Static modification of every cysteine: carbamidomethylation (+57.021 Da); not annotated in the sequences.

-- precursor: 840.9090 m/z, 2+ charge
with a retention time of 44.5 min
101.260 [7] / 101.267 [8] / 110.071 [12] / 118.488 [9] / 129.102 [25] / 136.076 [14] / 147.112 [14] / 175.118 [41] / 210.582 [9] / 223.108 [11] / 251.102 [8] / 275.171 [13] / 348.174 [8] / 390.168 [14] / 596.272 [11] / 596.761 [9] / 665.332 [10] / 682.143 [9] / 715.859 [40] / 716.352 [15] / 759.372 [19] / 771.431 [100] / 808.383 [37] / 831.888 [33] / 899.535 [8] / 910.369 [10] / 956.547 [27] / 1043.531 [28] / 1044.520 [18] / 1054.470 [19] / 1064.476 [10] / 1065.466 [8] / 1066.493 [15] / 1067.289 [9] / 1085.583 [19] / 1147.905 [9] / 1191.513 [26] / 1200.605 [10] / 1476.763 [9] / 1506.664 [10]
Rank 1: YSTEDEGKPSIIADR
Estimated probability: 99%
Modifications: none; Elemental formula: C71H113N19O28; Theoretical neutral mass: 1679.8002 Da; Intensity explained: 49%; Bonds covered: 9 of 14; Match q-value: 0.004; From protein: non-specific serine/threonine protein kinase (AXG93_4170s1090, A0A176VL24); Position in protein: 706-720; Species: Marchantia polymorpha; Order not shown by the fragments: P9-D14
Peak identities: y1 = 175.12 | y7 = 771.43 | y8 = 899.54 | y9 = 956.55 | y10 = 1085.58 | y11 = 1200.61 | y12++ = 665.33 | y13++ = 715.86 | y14++ = 759.37 | b2 = 251.10 | b8 = 910.37 | a2 = 223.11 | prec-H2O++ = 831.89 | Y immonium = 136.08

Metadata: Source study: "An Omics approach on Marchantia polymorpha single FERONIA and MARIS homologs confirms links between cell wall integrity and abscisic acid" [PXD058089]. The sample comes from Marchantia polymorpha. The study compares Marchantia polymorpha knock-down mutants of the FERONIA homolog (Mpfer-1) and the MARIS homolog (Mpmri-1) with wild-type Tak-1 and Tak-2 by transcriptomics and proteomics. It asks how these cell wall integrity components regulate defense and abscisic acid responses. Sample details: run type: fraction series; material: thallus with rhizoids; pooled conditions: Tak-1, Tak-2, Mpfer-1, Mpmri-1; extract: strong cation exchange fractionation; fraction: SCX fraction 6. Proteins were proteolysed with trypsin. Spectra from Q Exactive Plus, fragmentation method HCD.